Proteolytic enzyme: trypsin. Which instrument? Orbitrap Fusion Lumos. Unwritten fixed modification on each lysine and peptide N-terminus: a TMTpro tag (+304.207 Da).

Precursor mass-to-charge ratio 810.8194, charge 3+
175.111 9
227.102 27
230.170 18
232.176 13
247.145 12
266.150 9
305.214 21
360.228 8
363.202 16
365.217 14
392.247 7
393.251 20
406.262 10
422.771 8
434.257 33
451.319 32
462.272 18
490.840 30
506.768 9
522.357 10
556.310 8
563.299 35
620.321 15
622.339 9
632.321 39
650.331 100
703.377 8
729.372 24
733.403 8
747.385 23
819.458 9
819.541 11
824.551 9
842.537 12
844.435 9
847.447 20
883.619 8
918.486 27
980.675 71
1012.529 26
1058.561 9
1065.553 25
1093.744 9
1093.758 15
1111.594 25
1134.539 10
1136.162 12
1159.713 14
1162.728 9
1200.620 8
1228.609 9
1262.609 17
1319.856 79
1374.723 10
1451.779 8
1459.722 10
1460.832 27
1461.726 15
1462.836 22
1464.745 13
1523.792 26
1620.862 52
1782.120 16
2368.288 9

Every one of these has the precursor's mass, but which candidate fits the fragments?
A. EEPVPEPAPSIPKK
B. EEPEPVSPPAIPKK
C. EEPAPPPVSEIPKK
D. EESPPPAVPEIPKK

EESPPPAVPEIPKK, labeled D. The matched b and y ions number 7 for A, 7 for B, 7 for C and 14 for D.

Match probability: 0.99
Assigned peaks: 650.331 -> b3+; 1319.856 -> y6+; 980.675 -> y3+; 632.321 -> b3-H2O+; 563.299 -> b2+; 434.257 -> b1+; 451.319 -> y1+; 490.840 -> y3++; 227.102 -> PE internal; 1012.529 -> b7+; 1111.594 -> b8+; 729.372 -> b4-H2O+; 747.385 -> b4+; 305.214 -> whole tag; 462.272 -> PPPAV internal; 363.202 -> PPPA internal; 1093.758 -> y4+; 365.217 -> PPAV internal; 842.537 -> y10++; 406.262 -> a1+; 622.339 -> a3+; 266.150 -> PPA internal; 844.435 -> b5+; 883.619 -> y2+